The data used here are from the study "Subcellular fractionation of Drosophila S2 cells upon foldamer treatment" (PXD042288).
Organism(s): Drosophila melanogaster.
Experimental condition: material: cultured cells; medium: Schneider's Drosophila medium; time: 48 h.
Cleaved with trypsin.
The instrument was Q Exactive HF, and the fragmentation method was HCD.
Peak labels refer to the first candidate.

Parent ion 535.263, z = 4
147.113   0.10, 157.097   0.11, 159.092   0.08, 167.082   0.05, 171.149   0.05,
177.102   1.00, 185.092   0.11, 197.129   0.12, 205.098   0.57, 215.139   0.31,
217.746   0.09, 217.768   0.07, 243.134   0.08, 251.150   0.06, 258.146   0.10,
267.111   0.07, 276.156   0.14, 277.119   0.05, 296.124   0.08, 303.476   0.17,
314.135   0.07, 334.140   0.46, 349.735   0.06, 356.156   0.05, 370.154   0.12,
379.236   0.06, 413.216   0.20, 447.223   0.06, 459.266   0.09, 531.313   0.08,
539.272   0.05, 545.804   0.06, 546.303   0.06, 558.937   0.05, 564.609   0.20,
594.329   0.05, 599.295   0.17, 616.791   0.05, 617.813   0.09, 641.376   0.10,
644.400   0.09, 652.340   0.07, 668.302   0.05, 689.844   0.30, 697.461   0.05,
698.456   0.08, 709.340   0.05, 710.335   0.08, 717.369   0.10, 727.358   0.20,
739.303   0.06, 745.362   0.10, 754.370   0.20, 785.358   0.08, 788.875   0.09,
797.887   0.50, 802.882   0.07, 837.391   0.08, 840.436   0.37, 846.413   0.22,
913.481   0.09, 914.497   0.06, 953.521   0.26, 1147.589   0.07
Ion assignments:
  147.11 y1 +K
  276.16 y2 +E
  413.22 y3 +H
  599.30 y4 +W
  727.36 y5 +Q
  840.44 y6 +L
  953.52 y7 +L
  1147.59 y9 +GH
  617.81 y10^2 +S
  689.84 y12^2 +GS
  754.37 y13^2 +E
  797.89 y14^2 +S
  846.41 y15^2 +P
  564.61 y15^3
  205.10 b2 +GF
  334.14 b3 +E
  447.22 b4 +I
  258.15 y2-H2O
  709.34 y5-H2O
  710.34 y5-NH3
  652.34 y11-H2O^2
  745.36 y13-H2O^2
  788.88 y14-H2O^2
  177.10 a2
  157.10 internal PS-CO
  167.08 internal PS-H2O
  185.09 internal PS
  215.14 internal EI-CO
  243.13 internal EI
  251.15 internal HL
  267.11 internal HE
  277.12 internal FE
  296.12 internal PSE-H2O
  314.14 internal PSE
  159.09 imm W
Top hit: GFEIPSEGSSGHLLQWHEK - high
Calculated mass: 2137.0229 Da | Source protein: Actin-related protein 2/3 complex subunit 5 (Arpc5, Q9VQD8) | Protein positions: 113-131 | Order taken from the database: G1-F2, G8-S9, G11-H12